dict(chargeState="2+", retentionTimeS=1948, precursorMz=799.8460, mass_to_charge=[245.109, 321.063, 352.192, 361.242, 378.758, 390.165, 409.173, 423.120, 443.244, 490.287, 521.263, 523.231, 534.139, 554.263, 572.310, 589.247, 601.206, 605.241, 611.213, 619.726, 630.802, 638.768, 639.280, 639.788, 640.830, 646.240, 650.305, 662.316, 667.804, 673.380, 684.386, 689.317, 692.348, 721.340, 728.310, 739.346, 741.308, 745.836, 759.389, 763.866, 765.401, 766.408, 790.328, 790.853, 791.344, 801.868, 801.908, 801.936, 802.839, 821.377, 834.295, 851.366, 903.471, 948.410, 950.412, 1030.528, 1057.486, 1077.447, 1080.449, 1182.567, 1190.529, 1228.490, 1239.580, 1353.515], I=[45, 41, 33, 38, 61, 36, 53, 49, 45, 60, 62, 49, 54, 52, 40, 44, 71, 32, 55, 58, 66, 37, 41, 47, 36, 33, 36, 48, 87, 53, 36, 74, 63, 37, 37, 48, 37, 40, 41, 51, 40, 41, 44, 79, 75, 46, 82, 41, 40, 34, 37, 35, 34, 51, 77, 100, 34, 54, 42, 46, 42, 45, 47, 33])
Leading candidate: C(cam)C(cam)TFQHFQELTK (doubtful)
Observed mass: 1597.677 Da
Fragment matches:
m/z 1030.53: y8
m/z 790.85: precursor-H2O++
m/z 791.34: precursor-NH3++
m/z 490.29: y4
m/z 619.73: b9++
m/z 611.21: b9-NH3++
m/z 321.06: b2
m/z 765.40: y6
m/z 361.24: y3
m/z 834.30: b6

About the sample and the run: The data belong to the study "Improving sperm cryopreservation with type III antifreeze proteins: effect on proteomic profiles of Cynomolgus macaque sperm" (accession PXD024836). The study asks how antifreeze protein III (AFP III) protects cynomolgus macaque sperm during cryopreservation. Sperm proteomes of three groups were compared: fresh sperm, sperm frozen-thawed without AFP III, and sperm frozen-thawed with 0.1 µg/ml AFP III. Sample details: organism: Macaca fascicularis; material: sperm. The proteins underwent trypsin digestion. The data come from timsTOF Pro.